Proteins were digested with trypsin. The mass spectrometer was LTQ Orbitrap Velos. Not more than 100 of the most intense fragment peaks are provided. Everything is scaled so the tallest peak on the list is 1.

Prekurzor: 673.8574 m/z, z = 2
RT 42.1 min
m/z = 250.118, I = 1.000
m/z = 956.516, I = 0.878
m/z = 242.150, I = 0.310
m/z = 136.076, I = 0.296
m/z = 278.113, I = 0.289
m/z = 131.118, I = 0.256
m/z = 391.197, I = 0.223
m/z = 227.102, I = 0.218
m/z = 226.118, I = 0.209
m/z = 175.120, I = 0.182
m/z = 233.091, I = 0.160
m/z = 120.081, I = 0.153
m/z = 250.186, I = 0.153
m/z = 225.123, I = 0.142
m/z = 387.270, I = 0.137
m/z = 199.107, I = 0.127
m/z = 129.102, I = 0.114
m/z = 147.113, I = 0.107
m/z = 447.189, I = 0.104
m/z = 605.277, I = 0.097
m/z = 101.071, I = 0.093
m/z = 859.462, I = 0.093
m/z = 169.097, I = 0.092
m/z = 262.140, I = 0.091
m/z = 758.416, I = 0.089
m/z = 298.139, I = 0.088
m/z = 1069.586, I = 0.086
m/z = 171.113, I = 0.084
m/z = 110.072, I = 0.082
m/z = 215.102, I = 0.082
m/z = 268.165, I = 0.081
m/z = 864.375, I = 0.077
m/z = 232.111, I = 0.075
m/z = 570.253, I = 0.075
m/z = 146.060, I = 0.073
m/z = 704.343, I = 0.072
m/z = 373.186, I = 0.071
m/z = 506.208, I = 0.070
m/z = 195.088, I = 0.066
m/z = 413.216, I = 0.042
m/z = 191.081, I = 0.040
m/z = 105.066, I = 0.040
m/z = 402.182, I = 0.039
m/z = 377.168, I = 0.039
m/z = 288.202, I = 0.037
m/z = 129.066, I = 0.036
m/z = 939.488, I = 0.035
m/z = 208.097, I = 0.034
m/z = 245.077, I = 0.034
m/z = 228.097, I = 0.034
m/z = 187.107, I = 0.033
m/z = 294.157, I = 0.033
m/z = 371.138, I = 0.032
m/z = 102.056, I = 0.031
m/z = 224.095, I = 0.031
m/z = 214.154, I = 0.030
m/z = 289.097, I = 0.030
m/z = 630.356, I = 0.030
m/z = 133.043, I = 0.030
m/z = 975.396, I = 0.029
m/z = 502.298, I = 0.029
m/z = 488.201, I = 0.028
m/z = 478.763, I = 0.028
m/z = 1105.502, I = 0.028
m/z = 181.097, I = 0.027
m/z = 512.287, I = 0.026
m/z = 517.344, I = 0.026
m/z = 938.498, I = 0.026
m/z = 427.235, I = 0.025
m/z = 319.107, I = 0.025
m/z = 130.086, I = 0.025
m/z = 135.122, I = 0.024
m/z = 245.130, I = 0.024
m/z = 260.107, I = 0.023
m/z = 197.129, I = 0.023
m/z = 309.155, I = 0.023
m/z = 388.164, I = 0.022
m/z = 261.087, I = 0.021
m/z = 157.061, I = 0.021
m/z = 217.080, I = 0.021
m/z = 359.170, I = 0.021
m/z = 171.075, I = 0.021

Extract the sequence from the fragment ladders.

The precursor's neutral mass is 1345.700 Da, given m/z 673.8574 and charge 2+.

Beginning at water plus a proton (19.018), read the y ions from the C-terminus:
y1 175.120: +156.102 = R
y2 288.202: +113.082 = L/I
y3 387.270: +99.068 = V
y4 502.298: +115.028 = D
y5 630.356: +128.058 = Q
y6 758.416: +128.060 = Q
y7 859.462: +101.046 = T
y8 956.516: +97.054 = P
End of the y ladder to MH+: 390.19 = a gap that this step does not resolve

Start at 1.007 (a proton) and follow the b series from the N-terminus:
b2 278.113: +277.106 = a gap that may be N + Y (this step gives no order)
b3 391.197: +113.084 = L/I

So far the sequence reads [277.106 Da]LPTQQDVLR, with masses in place of the unread parts. Read L as L or I.

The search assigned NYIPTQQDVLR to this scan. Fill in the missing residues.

- NY: calculated 277.106, observed 277.106
Calculated mass 1345.699 Da; observed 1345.700 Da.

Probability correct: 99%
Annotation: 250.118 = a2, 956.516 = y8, 136.076 = imm. Y, 278.113 = b2, 391.197 = b3, 175.120 = y1, 387.270 = y3, 199.107 = internal-PT, 101.071 = imm. Q, 859.462 = y7, 758.416 = y6, 171.113 = internal-PT-CO, 215.102 = internal-DV, 570.253 = internal-PTQQD, 373.186 = b3-H2O, 288.202 = y2, 939.488 = y8-NH3, 187.107 = internal-DV-CO, 630.356 = y5, 502.298 = y4, 478.763 = y8^2, 181.097 = internal-PT-H2O, 938.498 = y8-H2O, 261.087 = b2-NH3